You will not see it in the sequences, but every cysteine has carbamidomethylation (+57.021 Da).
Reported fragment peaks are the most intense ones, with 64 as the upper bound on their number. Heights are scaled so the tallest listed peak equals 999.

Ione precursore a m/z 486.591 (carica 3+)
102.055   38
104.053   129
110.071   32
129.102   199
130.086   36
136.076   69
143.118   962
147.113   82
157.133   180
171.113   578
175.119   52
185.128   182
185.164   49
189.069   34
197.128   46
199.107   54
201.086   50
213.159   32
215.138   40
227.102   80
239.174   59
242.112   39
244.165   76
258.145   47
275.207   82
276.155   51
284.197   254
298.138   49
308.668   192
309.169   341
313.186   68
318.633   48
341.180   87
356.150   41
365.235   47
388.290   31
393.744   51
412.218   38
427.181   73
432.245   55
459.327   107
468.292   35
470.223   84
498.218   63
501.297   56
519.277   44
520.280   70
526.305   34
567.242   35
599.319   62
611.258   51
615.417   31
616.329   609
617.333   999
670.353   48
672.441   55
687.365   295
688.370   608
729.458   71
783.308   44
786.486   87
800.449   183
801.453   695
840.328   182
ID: PEAEASSGGGGVALKK [99%]
PTMs: none | Formula: C61H104N18O23 | Monoisotopic mass: 1456.7522 Da | Explained intensity: 21% | Bonds covered: 12 of 15 | Species: Mus musculus | Observed mass: 1456.751 Da | Order not fixed by the main ion series: P1-E2, G11-V12
Ions assigned:
102.055   38 = Imm-E
104.053   129 = unassigned
110.071   32 = unassigned
129.102   199 = y1-H2O
130.086   36 = y1-NH3
136.076   69 = unassigned
143.118   962 = unassigned
147.113   82 = y1
157.133   180 = unassigned
171.113   578 = unassigned
175.119   52 = unassigned
185.128   182 = unassigned
185.164   49 = unassigned
189.069   34 = unassigned
197.128   46 = unassigned
199.107   54 = a2
201.086   50 = unassigned
213.159   32 = unassigned
215.138   40 = unassigned
227.102   80 = b2
239.174   59 = unassigned
242.112   39 = unassigned
244.165   76 = unassigned
258.145   47 = unassigned
275.207   82 = y2
276.155   51 = unassigned
284.197   254 = unassigned
298.138   49 = b3
308.668   192 = unassigned
309.169   341 = unassigned
313.186   68 = unassigned
318.633   48 = unassigned
341.180   87 = unassigned
356.150   41 = unassigned
365.235   47 = y8^2
388.290   31 = y3
393.744   51 = y9^2
412.218   38 = unassigned
427.181   73 = b4
432.245   55 = unassigned
459.327   107 = y4
468.292   35 = unassigned
470.223   84 = a5
498.218   63 = b5
501.297   56 = unassigned
519.277   44 = unassigned
520.280   70 = unassigned
526.305   34 = unassigned
567.242   35 = b6-H2O
599.319   62 = unassigned
611.258   51 = unassigned
615.417   31 = y6
616.329   609 = y14^2
617.333   999 = unassigned
670.353   48 = unassigned
672.441   55 = y7
687.365   295 = unassigned
688.370   608 = unassigned
729.458   71 = y8
783.308   44 = unassigned
786.486   87 = y9
800.449   183 = unassigned
801.453   695 = unassigned
840.328   182 = unassigned

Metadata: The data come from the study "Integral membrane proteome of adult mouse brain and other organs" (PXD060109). organism=Mus musculus. Digestion: trypsin.